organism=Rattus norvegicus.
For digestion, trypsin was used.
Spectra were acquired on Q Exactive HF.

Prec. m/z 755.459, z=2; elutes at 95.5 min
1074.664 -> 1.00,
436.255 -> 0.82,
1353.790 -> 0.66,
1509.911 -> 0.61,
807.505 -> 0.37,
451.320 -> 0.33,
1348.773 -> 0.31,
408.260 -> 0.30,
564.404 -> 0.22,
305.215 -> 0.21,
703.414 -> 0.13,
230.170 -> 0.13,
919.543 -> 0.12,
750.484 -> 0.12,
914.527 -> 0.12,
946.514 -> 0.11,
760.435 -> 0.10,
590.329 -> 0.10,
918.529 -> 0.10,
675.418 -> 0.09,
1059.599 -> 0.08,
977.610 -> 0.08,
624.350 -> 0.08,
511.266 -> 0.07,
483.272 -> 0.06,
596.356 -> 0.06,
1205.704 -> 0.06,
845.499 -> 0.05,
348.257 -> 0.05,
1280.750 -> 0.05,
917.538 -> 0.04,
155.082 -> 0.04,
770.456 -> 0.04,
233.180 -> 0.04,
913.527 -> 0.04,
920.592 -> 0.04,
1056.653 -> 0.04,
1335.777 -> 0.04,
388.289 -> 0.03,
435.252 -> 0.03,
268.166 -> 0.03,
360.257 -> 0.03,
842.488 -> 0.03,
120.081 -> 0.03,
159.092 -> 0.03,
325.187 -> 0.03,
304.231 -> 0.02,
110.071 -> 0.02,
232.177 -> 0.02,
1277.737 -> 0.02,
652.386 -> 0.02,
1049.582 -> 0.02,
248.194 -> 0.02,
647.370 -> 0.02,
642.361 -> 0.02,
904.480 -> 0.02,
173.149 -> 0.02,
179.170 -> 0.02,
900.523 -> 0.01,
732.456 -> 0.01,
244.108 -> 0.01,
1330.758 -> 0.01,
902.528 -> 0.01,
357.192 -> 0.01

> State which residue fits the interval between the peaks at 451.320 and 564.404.
The gap comes to 113.084. The residue that fits is leucine or isoleucine (L/I), residue mass 113.084.

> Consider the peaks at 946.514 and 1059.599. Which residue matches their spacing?
Measured gap 113.085 versus residue mass 113.084: a match to leucine or isoleucine (L/I).

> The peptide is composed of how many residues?
The peptide is 8 residues long.

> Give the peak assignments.
451.320 [y1 +K[TMTpro]], 564.404 [y2 +L], 750.484 [y3 +W], 807.505 [y4 +G], 920.592 [y5 +I], 977.610 [y6 +G], 1074.664 [y7 +P], 436.255 [b1 +[TMTpro]-M], 590.329 [b3 +PG], 703.414 [b4 +I], 760.435 [b5 +G], 946.514 [b6 +W], 1059.599 [b7 +L], 408.260 [a1], 675.418 [a4], 1509.911 [precursor], 155.082 [PG internal], 244.108 [GW internal], 268.166 [PGI internal], 325.187 [PGIG internal], 357.192 [IGW internal], 511.266 [PGIGW internal], 624.350 [PGIGWL internal], 159.092 [immonium W], 305.215 [cleaved tag]

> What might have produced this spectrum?
[TMTpro]-MPGIGWLK[TMTpro]
How sure: 99%

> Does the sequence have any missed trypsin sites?
No site was missed.